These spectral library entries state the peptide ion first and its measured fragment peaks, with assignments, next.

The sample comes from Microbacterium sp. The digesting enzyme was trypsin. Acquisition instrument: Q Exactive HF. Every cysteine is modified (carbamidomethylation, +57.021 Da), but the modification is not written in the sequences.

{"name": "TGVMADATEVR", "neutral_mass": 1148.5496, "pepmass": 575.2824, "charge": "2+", "productMz": [84.045, 84.082, 86.097, 102.055, 104.053, 110.072, 129.102, 136.076, 159.077, 175.119, 181.108, 203.122, 207.113, 209.104, 213.050, 233.093, 235.108, 258.145, 274.188, 292.130, 432.258, 547.285, 557.297, 644.342, 645.341, 690.342, 761.380, 892.422, 915.462], "RelativeIntensity": [100, 160, 408, 120, 154, 357, 372, 572, 588, 725, 113, 106, 365, 151, 147, 102, 169, 665, 106, 321, 165, 346, 195, 165, 339, 476, 999, 812, 186], "annotation": ["immonium E-H2O", "", "", "immonium E", "immonium M", "", "", "", "b2", "y1", "", "", "", "", "", "", "", "b3", "y2", "", "", "", "", "", "", "y6", "y7", "y8", ""]}
Est. probability: 0.99

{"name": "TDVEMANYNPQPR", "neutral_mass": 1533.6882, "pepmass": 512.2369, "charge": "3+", "productMz": [106.049, 107.049, 115.087, 119.049, 120.081, 129.066, 129.102, 130.086, 136.064, 136.076, 141.066, 143.118, 145.097, 147.113, 167.081, 169.060, 171.076, 174.112, 175.119, 185.091, 186.088, 187.108, 189.087, 198.125, 201.124, 203.085, 213.718, 215.103, 217.082, 217.137, 219.133, 226.119, 229.118, 233.093, 250.119, 255.145, 261.089, 272.172, 278.113, 304.130, 316.150, 317.125, 342.222, 344.146, 383.202, 400.230, 427.180, 445.192, 480.257, 497.202, 497.283, 500.233, 576.236, 594.295, 611.327, 622.295, 647.280, 744.295, 774.387, 888.420], "RelativeIntensity": [16, 25, 64, 67, 25, 83, 59, 22, 31, 976, 18, 33, 18, 29, 24, 17, 145, 19, 124, 17, 97, 30, 134, 19, 81, 22, 20, 32, 270, 73, 33, 105, 142, 89, 72, 168, 57, 294, 86, 22, 74, 21, 66, 23, 26, 53, 21, 83, 25, 32, 999, 19, 34, 27, 216, 68, 26, 19, 53, 22], "annotation": ["", "", "", "", "", "", "", "", "", "immonium Y", "", "", "", "", "", "", "", "", "y1", "", "internal-AN", "internal-DV-CO", "a2", "internal-PQ-CO", "internal-VE-CO", "internal-MA", "", "internal-DV", "b2", "", "", "internal-PQ", "internal-VE", "internal-EM-CO", "internal-NY-CO", "y2-NH3", "internal-EM", "y2", "internal-NY", "", "b3", "", "", "internal-DVE", "y3-NH3", "y3", "b4-H2O", "b4", "y4-NH3", "", "y4", "", "b5", "y5-NH3", "y5", "", "", "", "y6", ""]}
Est. probability: 0.99